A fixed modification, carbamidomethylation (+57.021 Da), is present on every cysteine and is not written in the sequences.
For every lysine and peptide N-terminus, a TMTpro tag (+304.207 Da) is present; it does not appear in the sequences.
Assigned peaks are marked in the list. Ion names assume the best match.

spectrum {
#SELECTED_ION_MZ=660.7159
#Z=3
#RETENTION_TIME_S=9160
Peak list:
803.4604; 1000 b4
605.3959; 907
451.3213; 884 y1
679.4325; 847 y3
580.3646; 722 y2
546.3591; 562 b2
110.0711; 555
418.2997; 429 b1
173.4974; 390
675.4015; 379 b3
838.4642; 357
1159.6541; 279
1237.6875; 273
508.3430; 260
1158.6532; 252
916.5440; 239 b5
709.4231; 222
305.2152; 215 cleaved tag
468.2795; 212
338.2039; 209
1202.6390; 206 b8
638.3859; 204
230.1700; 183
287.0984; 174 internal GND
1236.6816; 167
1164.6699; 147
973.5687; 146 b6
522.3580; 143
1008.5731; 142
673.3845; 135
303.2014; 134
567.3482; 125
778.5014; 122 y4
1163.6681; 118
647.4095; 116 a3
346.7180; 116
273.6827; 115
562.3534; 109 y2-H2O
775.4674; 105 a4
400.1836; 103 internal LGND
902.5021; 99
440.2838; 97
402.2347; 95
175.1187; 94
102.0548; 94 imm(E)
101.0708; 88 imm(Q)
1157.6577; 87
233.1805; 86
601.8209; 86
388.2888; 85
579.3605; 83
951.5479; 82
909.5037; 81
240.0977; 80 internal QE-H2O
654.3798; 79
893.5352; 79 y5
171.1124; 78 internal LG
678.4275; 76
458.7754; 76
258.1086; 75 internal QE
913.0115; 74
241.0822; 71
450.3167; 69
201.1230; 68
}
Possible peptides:
#1 LQEQLGNDVVEK (prob. 99%)
Modified residues: only the fixed ones
Chemical formula: C74[13C]14H148N18[15N]4O28
Mass error: +3.7 ppm
Matched intensity: 49%
Bonds covered: 11 of 11
Source protein: Phosphomannomutase 2 (Pmm2, Q9Z2M7)
Organism: Mus musculus
Neutral mass: 1979.126 Da
Residues the ladder does not order: none
Probable second peptide in the scan: YVAAELGLDHPGK, 3+, precursor 660.05. Ions: y2 508.3430, b2 567.3482, y3 605.3959, b3 638.3859, b4 709.4231, b5 838.4642, b6 951.5479, b7 1008.5731, b9 1236.6816

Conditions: The sample is from Mus musculus. The digestion used trypsin. Spectra from Orbitrap Fusion, fragmentation method HCD.